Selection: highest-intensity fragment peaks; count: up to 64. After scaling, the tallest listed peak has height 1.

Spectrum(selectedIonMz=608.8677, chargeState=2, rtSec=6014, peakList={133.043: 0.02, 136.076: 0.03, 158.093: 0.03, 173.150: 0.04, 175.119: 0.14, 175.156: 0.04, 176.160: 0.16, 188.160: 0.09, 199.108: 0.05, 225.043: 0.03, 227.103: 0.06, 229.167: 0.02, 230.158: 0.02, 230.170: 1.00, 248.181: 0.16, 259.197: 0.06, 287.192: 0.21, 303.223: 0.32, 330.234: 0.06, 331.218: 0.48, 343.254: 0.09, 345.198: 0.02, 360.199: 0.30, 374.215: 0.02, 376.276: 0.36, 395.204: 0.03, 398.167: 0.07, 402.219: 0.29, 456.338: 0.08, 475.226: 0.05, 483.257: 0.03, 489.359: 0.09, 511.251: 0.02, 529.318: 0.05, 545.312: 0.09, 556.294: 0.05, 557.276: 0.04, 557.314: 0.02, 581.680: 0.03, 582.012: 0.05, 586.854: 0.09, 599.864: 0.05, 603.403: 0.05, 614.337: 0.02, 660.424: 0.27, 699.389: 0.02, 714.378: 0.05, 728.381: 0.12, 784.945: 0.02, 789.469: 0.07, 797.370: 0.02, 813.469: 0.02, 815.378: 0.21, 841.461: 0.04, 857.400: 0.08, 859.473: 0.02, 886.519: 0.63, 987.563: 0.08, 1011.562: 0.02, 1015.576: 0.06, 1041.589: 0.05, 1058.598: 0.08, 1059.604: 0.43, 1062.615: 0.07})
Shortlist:
1) (tmt)-TPEGNIK(tmt) [0.99]
Molecular formula: C48[13C]8H95N11[15N]2O16
Precursor mass error: -1.7 ppm
Share of listed intensity explained: 50%
Cleavages seen: 6 of 6
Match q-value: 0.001
Protein's organism: Homo sapiens
Fragment annotation:
  376.276 y1
  489.359 y2
  603.403 y3
  660.424 y4
  789.469 y5
  886.519 y6
  331.218 b1
  557.314 b3
  614.337 b4
  728.381 b5
  841.461 b6
  303.223 a1
  529.318 a3
  813.469 a6
  599.864 p-H2O++
  398.167 PEGN internal
  511.251 PEGNI internal
  230.170 tag ion

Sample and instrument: Sample species: Homo sapiens. Peptides were produced with trypsin as the protease. Spectra were acquired by HCD fragmentation; the instrument was Q Exactive.